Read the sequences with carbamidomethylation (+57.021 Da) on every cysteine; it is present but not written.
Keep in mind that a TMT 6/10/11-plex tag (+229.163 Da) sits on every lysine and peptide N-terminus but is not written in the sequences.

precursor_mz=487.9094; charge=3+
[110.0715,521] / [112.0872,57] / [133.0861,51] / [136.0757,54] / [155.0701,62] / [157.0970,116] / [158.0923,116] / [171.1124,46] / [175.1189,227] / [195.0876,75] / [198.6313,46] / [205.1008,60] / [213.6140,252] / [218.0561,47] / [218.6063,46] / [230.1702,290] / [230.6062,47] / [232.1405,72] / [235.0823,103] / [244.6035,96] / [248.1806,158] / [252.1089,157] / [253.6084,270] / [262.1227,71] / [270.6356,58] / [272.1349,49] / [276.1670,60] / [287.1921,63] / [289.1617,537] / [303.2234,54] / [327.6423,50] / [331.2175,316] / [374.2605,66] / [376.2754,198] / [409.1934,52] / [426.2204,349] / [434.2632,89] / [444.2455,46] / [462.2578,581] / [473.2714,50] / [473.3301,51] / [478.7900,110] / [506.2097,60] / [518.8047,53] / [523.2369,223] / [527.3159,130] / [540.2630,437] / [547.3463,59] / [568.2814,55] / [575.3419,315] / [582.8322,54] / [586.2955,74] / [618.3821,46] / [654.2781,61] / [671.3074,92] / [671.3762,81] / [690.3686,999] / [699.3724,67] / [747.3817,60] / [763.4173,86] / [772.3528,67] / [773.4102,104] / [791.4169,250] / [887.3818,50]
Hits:
#1 TMLDTMNHGGR | almost certain, 99%
Formula: C56[13C]4H101N18[15N]O19S2
Error: -0.2 ppm
Share of listed intensity explained: 74%
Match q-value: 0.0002
Labelled peaks: imm. H = 110.0715 | imm. R-NH3 = 112.0872 | y1-NH3 = 158.0923 | y1 = 175.1189 | internal HG = 195.0876 | y4-NH3^2 = 205.1008 | y4^2 = 213.6140 | cleaved tag = 230.1702 | y2 = 232.1405 | internal NH = 252.1089 | y5-NH3^2 = 262.1227 | y5^2 = 270.6356 | y3-NH3 = 272.1349 | y3 = 289.1617 | a1 = 303.2234 | y6-NH3^2 = 327.6423 | b1 = 331.2175 | y4-NH3 = 409.1934 | y4 = 426.2204 | a2 = 434.2632 | b2-H2O = 444.2455 | b2 = 462.2578 | y5-NH3 = 523.2369 | y5 = 540.2630 | a3 = 547.3463 | b3 = 575.3419 | y6-NH3 = 654.2781 | y6 = 671.3074 | b4 = 690.3686 | a5 = 763.4173 | y7 = 772.3528 | b5-H2O = 773.4102 | b5 = 791.4169 | y8 = 887.3818

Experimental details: enzyme=trypsin.